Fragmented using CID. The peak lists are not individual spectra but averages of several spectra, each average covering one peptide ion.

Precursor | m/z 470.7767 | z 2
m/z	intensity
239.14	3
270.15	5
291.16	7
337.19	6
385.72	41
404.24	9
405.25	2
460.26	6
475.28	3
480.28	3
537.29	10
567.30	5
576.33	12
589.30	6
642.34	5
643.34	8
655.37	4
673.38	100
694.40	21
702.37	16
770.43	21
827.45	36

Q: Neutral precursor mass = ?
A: Mass (neutral) 939.539 Da, computed as (m/z − 1.00728) × 2.

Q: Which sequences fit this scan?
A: LGPPTAISGK (prob. 99%)

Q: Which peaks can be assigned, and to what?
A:
* 291.16 = y3
* 404.24 = y4
* 475.28 = y5
* 576.33 = y6
* 673.38 = y7
* 337.19 = y7^2
* 770.43 = y8
* 385.72 = y8^2
* 827.45 = y9
* 537.29 = b6
* 655.37 = y7-H2O
* 270.15 = internal PTA
* 480.28 = internal PPTAI
* 567.30 = internal PPTAIS
* 405.25 = y4 isotope

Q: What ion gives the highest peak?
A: m/z 673.38 is labelled y7, which refers to the last 7 residues (PTAISGK), charge 1+.

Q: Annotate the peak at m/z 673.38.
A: For m/z 673.38, the assignment is y7: the last 7 residues (PTAISGK), charge 1+.

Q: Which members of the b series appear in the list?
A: b6.